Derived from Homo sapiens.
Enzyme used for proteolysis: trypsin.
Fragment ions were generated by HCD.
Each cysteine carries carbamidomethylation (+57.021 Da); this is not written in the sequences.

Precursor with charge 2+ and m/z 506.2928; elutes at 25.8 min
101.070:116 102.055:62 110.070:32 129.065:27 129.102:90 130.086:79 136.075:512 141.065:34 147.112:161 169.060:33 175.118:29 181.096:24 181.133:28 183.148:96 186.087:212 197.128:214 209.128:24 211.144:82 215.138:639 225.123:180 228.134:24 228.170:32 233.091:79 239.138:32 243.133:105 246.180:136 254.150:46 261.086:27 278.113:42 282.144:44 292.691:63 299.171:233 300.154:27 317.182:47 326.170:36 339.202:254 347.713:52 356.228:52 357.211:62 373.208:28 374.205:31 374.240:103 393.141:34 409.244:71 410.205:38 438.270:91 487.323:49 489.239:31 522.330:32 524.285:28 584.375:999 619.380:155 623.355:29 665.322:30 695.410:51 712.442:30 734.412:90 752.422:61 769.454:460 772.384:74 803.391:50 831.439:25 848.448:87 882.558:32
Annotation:
101.070	imm. Q
102.055	a1
129.102	y1-H2O
130.086	y1-NH3
147.112	y1
183.148	internal-PL-CO
186.087	internal-GQ
211.144	internal-PL
215.138	a2
225.123	b2-H2O
228.134	internal-QV
228.170	y2-H2O
243.133	b2
246.180	y2
282.144	b3-H2O
292.691	y5²⁺
299.171	internal-LGQ
300.154	b3
339.202	internal-QPL
356.228	y3-H2O
357.211	y3-NH3
374.240	y3
410.205	b4-H2O
438.270	internal-PLQV
487.323	y4
584.375	y5
695.410	y6-NH3
752.422	y7-NH3
769.454	y7
848.448	b8-NH3
Candidate peptides:
  ELGQPLQVK (99%)
Modified residues: none | Molecular formula: C45H78N12O14 | Precursor mass error: -4.9 ppm | Source protein: Potassium-transporting ATPase subunit beta (ATP4B, P51164) | Stretches of unproven order: E1-L2